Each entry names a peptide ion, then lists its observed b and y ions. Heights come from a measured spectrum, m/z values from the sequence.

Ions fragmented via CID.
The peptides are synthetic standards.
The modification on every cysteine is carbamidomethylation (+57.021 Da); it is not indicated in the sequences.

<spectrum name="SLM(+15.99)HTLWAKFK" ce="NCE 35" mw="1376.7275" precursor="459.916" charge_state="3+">
<peaks>
<p moz="147.113" int="37" ion="y1"/>
<p moz="201.123" int="90" ion="b2"/>
<p moz="211.642" int="9" ion="y3^2"/>
<p moz="243.112" int="8" ion="b4^2"/>
<p moz="247.160" int="22" ion="y4^2"/>
<p moz="293.636" int="12" ion="b5^2"/>
<p moz="294.181" int="37" ion="y2"/>
<p moz="340.200" int="120" ion="y5^2"/>
<p moz="348.159" int="26" ion="b3"/>
<p moz="350.178" int="37" ion="b6^2"/>
<p moz="396.742" int="19" ion="y6^2"/>
<p moz="422.276" int="80" ion="y3"/>
<p moz="443.218" int="103" ion="b7^2"/>
<p moz="478.737" int="23" ion="b8^2"/>
<p moz="485.218" int="27" ion="b4"/>
<p moz="493.313" int="176" ion="y4"/>
<p moz="515.795" int="166" ion="y8^2"/>
<p moz="586.265" int="46" ion="b5"/>
<p moz="589.313" int="1000" ion="y9^2"/>
<p moz="645.855" int="33" ion="y10^2"/>
<p moz="679.393" int="246" ion="y5"/>
<p moz="699.349" int="89" ion="b6"/>
<p moz="792.477" int="18" ion="y6"/>
<p moz="885.429" int="11" ion="b7"/>
<p moz="893.524" int="17" ion="y7"/>
<p moz="956.466" int="11" ion="b8"/>
<p moz="1030.583" int="1" ion="y8"/>
<p moz="1084.561" int="1" ion="b9"/>
</peaks>
</spectrum>

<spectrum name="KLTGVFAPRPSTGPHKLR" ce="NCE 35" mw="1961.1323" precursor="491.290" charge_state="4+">
<peaks>
<p moz="139.438" int="1" ion="y3^3"/>
<p moz="172.121" int="1" ion="b3^2"/>
<p moz="175.119" int="6" ion="y1"/>
<p moz="185.124" int="4" ion="y4^3"/>
<p moz="208.653" int="1" ion="y3^2"/>
<p moz="217.475" int="1" ion="y5^3"/>
<p moz="236.482" int="1" ion="y6^3"/>
<p moz="242.186" int="23" ion="b2"/>
<p moz="250.166" int="1" ion="b5^2"/>
<p moz="270.164" int="1" ion="y7^3"/>
<p moz="277.182" int="6" ion="y4^2"/>
<p moz="288.203" int="16" ion="y2"/>
<p moz="299.175" int="1" ion="y8^3"/>
<p moz="323.700" int="1" ion="b6^2"/>
<p moz="324.199" int="1" ion="b9^3"/>
<p moz="325.708" int="28" ion="y5^2"/>
<p moz="331.526" int="1" ion="y9^3"/>
<p moz="343.234" int="34" ion="b3"/>
<p moz="354.219" int="16" ion="y6^2"/>
<p moz="356.550" int="1" ion="b10^3"/>
<p moz="359.218" int="4" ion="b7^2"/>
<p moz="383.560" int="3" ion="y10^3"/>
<p moz="385.561" int="1" ion="b11^3"/>
<p moz="407.745" int="2" ion="b8^2"/>
<p moz="416.298" int="70" ion="y3"/>
<p moz="419.243" int="2" ion="b12^3"/>
<p moz="438.251" int="3" ion="b13^3"/>
<p moz="439.590" int="18" ion="y12^3"/>
<p moz="448.259" int="12" ion="y8^2"/>
<p moz="470.602" int="3" ion="b14^3"/>
<p moz="488.613" int="1" ion="y13^3"/>
<p moz="496.785" int="10" ion="y9^2"/>
<p moz="499.324" int="7" ion="b5"/>
<p moz="516.288" int="20" ion="b15^3"/>
<p moz="553.357" int="36" ion="y4"/>
<p moz="558.986" int="25" ion="b16^3"/>
<p moz="574.836" int="1000" ion="y10^2"/>
<p moz="577.838" int="52" ion="b11^2"/>
<p moz="623.362" int="156" ion="y11^2"/>
<p moz="628.362" int="9" ion="b12^2"/>
<p moz="646.392" int="9" ion="b6"/>
<p moz="650.410" int="23" ion="y5"/>
<p moz="656.872" int="23" ion="b13^2"/>
<p moz="658.881" int="108" ion="y12^2"/>
<p moz="705.399" int="7" ion="b14^2"/>
<p moz="707.431" int="4" ion="y6"/>
<p moz="717.429" int="12" ion="b7"/>
<p moz="732.415" int="727" ion="y13^2"/>
<p moz="773.928" int="16" ion="b15^2"/>
<p moz="781.949" int="68" ion="y14^2"/>
<p moz="808.479" int="3" ion="y7"/>
<p moz="810.460" int="373" ion="y15^2"/>
<p moz="814.482" int="5" ion="b8"/>
<p moz="860.984" int="83" ion="y16^2"/>
<p moz="895.511" int="1" ion="y8"/>
<p moz="970.583" int="1" ion="b9"/>
<p moz="992.564" int="8" ion="y9"/>
<p moz="1546.849" int="1" ion="b15"/>
</peaks>
</spectrum>

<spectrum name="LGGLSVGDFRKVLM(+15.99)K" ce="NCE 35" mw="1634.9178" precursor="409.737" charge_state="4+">
<peaks>
<p moz="147.113" int="2" ion="y1"/>
<p moz="171.113" int="161" ion="b2"/>
<p moz="212.137" int="2" ion="y5^3"/>
<p moz="228.134" int="78" ion="b3"/>
<p moz="253.654" int="19" ion="y4^2"/>
<p moz="264.170" int="8" ion="y6^3"/>
<p moz="294.148" int="12" ion="y2"/>
<p moz="313.193" int="554" ion="y7^3"/>
<p moz="317.701" int="5" ion="y5^2"/>
<p moz="341.218" int="34" ion="b4"/>
<p moz="351.536" int="27" ion="y8^3"/>
<p moz="370.543" int="327" ion="y9^3"/>
<p moz="403.566" int="20" ion="y10^3"/>
<p moz="410.572" int="3" ion="b12^3"/>
<p moz="428.250" int="86" ion="b5"/>
<p moz="432.576" int="6" ion="y11^3"/>
<p moz="469.286" int="269" ion="y7^2"/>
<p moz="470.271" int="307" ion="y12^3"/>
<p moz="497.278" int="10" ion="b14^3"/>
<p moz="501.772" int="3" ion="b10^2"/>
<p moz="506.301" int="10" ion="y4"/>
<p moz="526.800" int="72" ion="y8^2"/>
<p moz="527.319" int="88" ion="b6"/>
<p moz="555.310" int="794" ion="y9^2"/>
<p moz="565.819" int="14" ion="b11^2"/>
<p moz="584.340" int="23" ion="b7"/>
<p moz="604.845" int="359" ion="y10^2"/>
<p moz="615.354" int="2" ion="b12^2"/>
<p moz="634.396" int="3" ion="y5"/>
<p moz="648.361" int="1000" ion="y11^2"/>
<p moz="671.896" int="1" ion="b13^2"/>
<p moz="699.367" int="48" ion="b8"/>
<p moz="704.903" int="54" ion="y12^2"/>
<p moz="733.413" int="1" ion="y13^2"/>
<p moz="790.497" int="3" ion="y6"/>
<p moz="937.565" int="1" ion="y7"/>
<p moz="1002.537" int="1" ion="b10"/>
</peaks>
</spectrum>

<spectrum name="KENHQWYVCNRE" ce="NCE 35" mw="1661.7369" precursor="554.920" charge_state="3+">
<peaks>
<p moz="255.127" int="33" ion="b4^2"/>
<p moz="258.145" int="10" ion="b2"/>
<p moz="289.621" int="36" ion="y4^2"/>
<p moz="304.162" int="16" ion="y2"/>
<p moz="319.156" int="91" ion="b5^2"/>
<p moz="339.155" int="92" ion="y5^2"/>
<p moz="372.188" int="18" ion="b3"/>
<p moz="412.196" int="395" ion="b6^2"/>
<p moz="418.204" int="155" ion="y3"/>
<p moz="420.687" int="98" ion="y6^2"/>
<p moz="493.728" int="554" ion="b7^2"/>
<p moz="509.247" int="294" ion="b4"/>
<p moz="513.727" int="110" ion="y7^2"/>
<p moz="543.262" int="334" ion="b8^2"/>
<p moz="578.235" int="1000" ion="y4"/>
<p moz="623.277" int="79" ion="b9^2"/>
<p moz="637.305" int="142" ion="b5"/>
<p moz="646.285" int="74" ion="y9^2"/>
<p moz="677.304" int="946" ion="y5"/>
<p moz="703.307" int="92" ion="y10^2"/>
<p moz="758.349" int="149" ion="b11^2"/>
<p moz="767.828" int="310" ion="y11^2"/>
<p moz="823.385" int="88" ion="b6"/>
<p moz="840.367" int="562" ion="y6"/>
<p moz="986.448" int="49" ion="b7"/>
<p moz="1026.446" int="128" ion="y7"/>
<p moz="1085.516" int="15" ion="b8"/>
<p moz="1154.505" int="11" ion="y8"/>
<p moz="1291.564" int="1" ion="y9"/>
</peaks>
</spectrum>

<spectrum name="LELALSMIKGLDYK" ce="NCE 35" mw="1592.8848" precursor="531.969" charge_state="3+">
<peaks>
<p moz="213.105" int="1" ion="y3^2"/>
<p moz="243.134" int="235" ion="b2"/>
<p moz="298.158" int="4" ion="y5^2"/>
<p moz="310.176" int="277" ion="y2"/>
<p moz="356.218" int="41" ion="b3"/>
<p moz="362.205" int="6" ion="y6^2"/>
<p moz="418.747" int="4" ion="y7^2"/>
<p moz="425.203" int="3" ion="y3"/>
<p moz="427.255" int="27" ion="b4"/>
<p moz="484.268" int="11" ion="y8^2"/>
<p moz="500.299" int="3" ion="b9^2"/>
<p moz="538.287" int="1" ion="y4"/>
<p moz="540.339" int="15" ion="b5"/>
<p moz="584.326" int="94" ion="y10^2"/>
<p moz="585.352" int="21" ion="b11^2"/>
<p moz="595.309" int="19" ion="y5"/>
<p moz="619.844" int="158" ion="y11^2"/>
<p moz="627.371" int="13" ion="b6"/>
<p moz="642.865" int="140" ion="b12^2"/>
<p moz="676.386" int="1000" ion="y12^2"/>
<p moz="723.404" int="7" ion="y6"/>
<p moz="724.397" int="3" ion="b13^2"/>
<p moz="740.908" int="185" ion="y13^2"/>
<p moz="758.412" int="8" ion="b7"/>
<p moz="836.488" int="3" ion="y7"/>
<p moz="871.496" int="10" ion="b8"/>
<p moz="967.528" int="1" ion="y8"/>
<p moz="999.591" int="5" ion="b9"/>
<p moz="1054.560" int="2" ion="y9"/>
<p moz="1056.612" int="3" ion="b10"/>
<p moz="1167.644" int="1" ion="y10"/>
<p moz="1169.696" int="1" ion="b11"/>
<p moz="1238.681" int="1" ion="y11"/>
<p moz="1284.723" int="1" ion="b12"/>
</peaks>
</spectrum>

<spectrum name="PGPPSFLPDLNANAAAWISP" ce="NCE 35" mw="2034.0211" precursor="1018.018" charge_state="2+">
<peaks>
<p moz="316.187" int="18" ion="y3"/>
<p moz="349.187" int="5" ion="b4"/>
<p moz="436.219" int="47" ion="b5"/>
<p moz="502.266" int="67" ion="y4"/>
<p moz="573.303" int="13" ion="y5"/>
<p moz="583.287" int="155" ion="b6"/>
<p moz="644.340" int="28" ion="y6"/>
<p moz="696.372" int="1000" ion="b7"/>
<p moz="715.377" int="34" ion="y7"/>
<p moz="793.424" int="29" ion="b8"/>
<p moz="829.420" int="51" ion="y8"/>
<p moz="900.457" int="162" ion="y9"/>
<p moz="908.451" int="115" ion="b9"/>
<p moz="1021.535" int="69" ion="b10"/>
<p moz="1127.584" int="35" ion="y11"/>
<p moz="1135.578" int="134" ion="b11"/>
<p moz="1206.615" int="163" ion="b12"/>
<p moz="1242.611" int="21" ion="y12"/>
<p moz="1320.658" int="61" ion="b13"/>
<p moz="1339.664" int="514" ion="y13"/>
<p moz="1391.695" int="130" ion="b14"/>
<p moz="1452.748" int="77" ion="y14"/>
<p moz="1462.733" int="159" ion="b15"/>
<p moz="1533.770" int="413" ion="b16"/>
<p moz="1599.817" int="28" ion="y15"/>
<p moz="1719.849" int="80" ion="b17"/>
<p moz="1832.933" int="59" ion="b18"/>
</peaks>
</spectrum>

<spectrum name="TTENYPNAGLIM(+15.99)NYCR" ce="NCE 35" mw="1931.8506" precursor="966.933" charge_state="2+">
<peaks>
<p moz="332.145" int="2" ion="b3"/>
<p moz="335.150" int="18" ion="y2"/>
<p moz="446.188" int="21" ion="b4"/>
<p moz="498.213" int="29" ion="y3"/>
<p moz="557.263" int="2" ion="y9^2"/>
<p moz="609.251" int="152" ion="b5"/>
<p moz="612.256" int="77" ion="y4"/>
<p moz="614.284" int="3" ion="y10^2"/>
<p moz="662.810" int="98" ion="y11^2"/>
<p moz="706.304" int="7" ion="b6"/>
<p moz="744.342" int="58" ion="y12^2"/>
<p moz="759.291" int="220" ion="y5"/>
<p moz="801.364" int="53" ion="y13^2"/>
<p moz="820.347" int="14" ion="b7"/>
<p moz="865.885" int="69" ion="y14^2"/>
<p moz="872.375" int="168" ion="y6"/>
<p moz="891.384" int="50" ion="b8"/>
<p moz="916.409" int="8" ion="y15^2"/>
<p moz="948.406" int="51" ion="b9"/>
<p moz="985.459" int="46" ion="y7"/>
<p moz="1042.481" int="232" ion="y8"/>
<p moz="1061.490" int="42" ion="b10"/>
<p moz="1113.518" int="93" ion="y9"/>
<p moz="1174.574" int="68" ion="b11"/>
<p moz="1227.561" int="42" ion="y10"/>
<p moz="1321.609" int="24" ion="b12"/>
<p moz="1324.614" int="1000" ion="y11"/>
<p moz="1435.652" int="19" ion="b13"/>
<p moz="1487.677" int="60" ion="y12"/>
<p moz="1598.716" int="22" ion="b14"/>
<p moz="1601.720" int="10" ion="y13"/>
<p moz="1730.762" int="3" ion="y14"/>
<p moz="1758.746" int="16" ion="b15"/>
</peaks>
</spectrum>